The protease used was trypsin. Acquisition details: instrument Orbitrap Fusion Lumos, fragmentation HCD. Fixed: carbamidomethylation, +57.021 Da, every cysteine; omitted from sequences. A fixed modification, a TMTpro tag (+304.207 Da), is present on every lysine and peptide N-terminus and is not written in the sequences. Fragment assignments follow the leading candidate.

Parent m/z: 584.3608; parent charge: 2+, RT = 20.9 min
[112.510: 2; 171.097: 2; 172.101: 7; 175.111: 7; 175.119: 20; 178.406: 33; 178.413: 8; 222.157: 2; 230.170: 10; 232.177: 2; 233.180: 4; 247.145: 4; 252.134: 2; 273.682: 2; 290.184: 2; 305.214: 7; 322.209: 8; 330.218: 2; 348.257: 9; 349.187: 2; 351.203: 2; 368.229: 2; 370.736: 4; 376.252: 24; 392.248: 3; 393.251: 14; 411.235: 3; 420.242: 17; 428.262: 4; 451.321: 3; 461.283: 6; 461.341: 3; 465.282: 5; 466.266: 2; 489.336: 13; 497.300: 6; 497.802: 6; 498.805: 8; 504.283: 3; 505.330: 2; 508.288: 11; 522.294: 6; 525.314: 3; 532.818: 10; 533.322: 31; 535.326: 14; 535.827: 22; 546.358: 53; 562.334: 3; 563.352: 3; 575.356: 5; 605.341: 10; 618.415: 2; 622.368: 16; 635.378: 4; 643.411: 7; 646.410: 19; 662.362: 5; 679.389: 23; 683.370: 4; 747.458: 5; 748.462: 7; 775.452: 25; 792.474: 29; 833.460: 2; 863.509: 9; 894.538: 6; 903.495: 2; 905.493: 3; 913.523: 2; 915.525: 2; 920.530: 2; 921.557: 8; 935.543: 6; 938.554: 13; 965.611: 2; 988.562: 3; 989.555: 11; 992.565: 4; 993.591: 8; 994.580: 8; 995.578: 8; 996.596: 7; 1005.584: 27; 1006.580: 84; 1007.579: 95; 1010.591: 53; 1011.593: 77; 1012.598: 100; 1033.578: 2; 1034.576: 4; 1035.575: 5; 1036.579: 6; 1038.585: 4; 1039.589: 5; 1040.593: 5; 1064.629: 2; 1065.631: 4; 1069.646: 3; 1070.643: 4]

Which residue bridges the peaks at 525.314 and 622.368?
Gap 97.054: proline (P), residue mass 97.053.

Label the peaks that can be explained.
{"b_3+": 546.358, "y_8+": 792.474, "y_8-NH3+": 775.452, "b_1+": 376.252, "y_7+": 679.389, "y_1+": 175.119, "y_6+": 622.368, "b_2+": 489.336, "y_5-NH3+": 508.288, "y_6-NH3+": 605.341, "a_1+": 348.257, "whole tag": 305.214, "b_4+": 643.411, "b_7+": 894.538, "y_7-NH3+": 662.362, "precursor-H2O++": 575.356, "y_4+": 428.262, "y_4-NH3+": 411.235, "y_5+": 525.314, "a_2+": 461.341, "internal PPGV": 351.203, "internal GPP": 252.134, "internal GPPP": 349.187}

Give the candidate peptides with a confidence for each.
ALGPPPGVR
Estimated probability: 99%

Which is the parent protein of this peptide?
Fos-related antigen 1 (FOSL1, P15407), residues 85 to 93.